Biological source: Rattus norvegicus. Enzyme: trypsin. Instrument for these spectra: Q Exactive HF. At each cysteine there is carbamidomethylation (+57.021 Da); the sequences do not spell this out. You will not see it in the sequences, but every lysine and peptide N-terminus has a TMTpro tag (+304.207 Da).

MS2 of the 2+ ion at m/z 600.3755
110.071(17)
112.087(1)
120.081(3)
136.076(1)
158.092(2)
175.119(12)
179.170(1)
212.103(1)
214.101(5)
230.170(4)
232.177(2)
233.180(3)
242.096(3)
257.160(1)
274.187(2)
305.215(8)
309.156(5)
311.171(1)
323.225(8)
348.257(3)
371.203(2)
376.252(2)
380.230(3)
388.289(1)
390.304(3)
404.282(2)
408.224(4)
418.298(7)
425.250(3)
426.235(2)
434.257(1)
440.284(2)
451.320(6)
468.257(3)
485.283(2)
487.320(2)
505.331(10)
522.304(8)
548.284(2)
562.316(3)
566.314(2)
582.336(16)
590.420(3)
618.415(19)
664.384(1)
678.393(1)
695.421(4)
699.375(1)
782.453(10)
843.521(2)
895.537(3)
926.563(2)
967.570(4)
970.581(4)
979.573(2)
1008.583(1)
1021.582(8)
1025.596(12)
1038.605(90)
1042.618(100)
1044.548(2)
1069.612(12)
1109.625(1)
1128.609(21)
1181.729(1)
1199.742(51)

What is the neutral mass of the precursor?
1198.736 Da [(m/z − 1.00728) × 2].

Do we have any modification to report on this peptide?
No.

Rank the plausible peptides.
  LSLPPNVR | 99%

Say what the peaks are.
1199.742 = p, 618.415 = b3, 582.336 = y5, 175.119 = y1, 782.453 = y7, 505.331 = b2, 305.215 = tag ion, 418.298 = b1, 695.421 = y6, 390.304 = a1, 590.420 = a3, 468.257 = y4-NH3, 485.283 = y4, 926.563 = b6, 371.203 = y3-NH3, 487.320 = b2-H2O, 158.092 = y1-NH3, 274.187 = y2, 257.160 = y2-NH3, 678.393 = y6-NH3, 112.087 = imm(R-NH3)

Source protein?
Cytoplasmic dynein 1 heavy chain 1 (Dync1h1, P38650), residues 2331 to 2338 (shared; other genes: 1).

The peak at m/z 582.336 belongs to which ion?
The identity of the m/z 582.336 peak is y5: the last 5 residues (PPNVR), charge 1+.

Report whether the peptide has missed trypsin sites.
The peptide contains none.